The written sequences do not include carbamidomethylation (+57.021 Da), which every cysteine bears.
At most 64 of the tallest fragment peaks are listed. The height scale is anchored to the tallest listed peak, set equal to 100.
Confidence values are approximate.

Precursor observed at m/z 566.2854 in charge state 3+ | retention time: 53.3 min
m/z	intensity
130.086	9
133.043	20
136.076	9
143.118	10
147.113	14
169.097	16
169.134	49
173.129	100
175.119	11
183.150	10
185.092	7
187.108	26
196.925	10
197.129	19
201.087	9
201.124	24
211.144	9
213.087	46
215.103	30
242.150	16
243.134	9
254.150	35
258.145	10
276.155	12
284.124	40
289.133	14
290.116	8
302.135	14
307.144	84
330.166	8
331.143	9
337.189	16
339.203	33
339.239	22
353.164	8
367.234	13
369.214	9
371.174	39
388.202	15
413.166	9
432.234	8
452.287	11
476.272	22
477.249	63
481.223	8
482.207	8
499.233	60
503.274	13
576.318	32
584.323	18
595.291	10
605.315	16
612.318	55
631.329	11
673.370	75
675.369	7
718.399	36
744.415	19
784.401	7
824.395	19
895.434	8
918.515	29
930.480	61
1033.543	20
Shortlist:
1) CPLQLPDAEPVGICK: 99%
Modifications: only the fixed ones | Precursor mass error: +1.2 ppm | Explained intensity: 50% | Cleavages seen: 10 of 14 | Taxon: Equus caballus | Observed mass: 1695.834 Da | Order not shown by the fragments: C1-L3, P6-D7, G12-I13
Labelled peaks:
| m/z | ion |
|---|---|
| 130.086 | y1-NH3 |
| 133.043 | a1 |
| 147.113 | y1 |
| 254.150 | int PVG |
| 284.124 | int PDA |
| 289.133 | y2-H2O |
| 290.116 | y2-NH3 |
| 307.144 | y2 |
| 331.143 | int GIC |
| 337.189 | y6^2 |
| 339.203 | int PLQ |
| 353.164 | b3-H2O |
| 367.234 | int PVGI |
| 371.174 | b3 |
| 413.166 | int PDAE |
| 452.287 | int PLQL |
| 477.249 | y4 |
| 481.223 | b4-H2O |
| 482.207 | b4-NH3 |
| 499.233 | b4 |
| 576.318 | y5 |
| 584.323 | a5 |
| 595.291 | b5-NH3 |
| 612.318 | b5 |
| 673.370 | y6 |
| 784.401 | y7-H2O |
| 824.395 | b7 |
| 895.434 | b8 |
Another precursor seems to contribute: VDSLLESLEK, charge 2, m/z 566.81; its peaks: b2 215.103, y2 276.155, b3 302.135, y4 476.272, y5 605.315, y6 718.399, y8 918.515, y9 1033.543

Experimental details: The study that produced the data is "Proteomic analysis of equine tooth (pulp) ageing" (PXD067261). The biological source of the sample is Equus caballus. The sample: material: dental pulp of cheek tooth; extract: guanidine hydrochloride extract. Digestion was done with trypsin. Acquired on Q Exactive HF.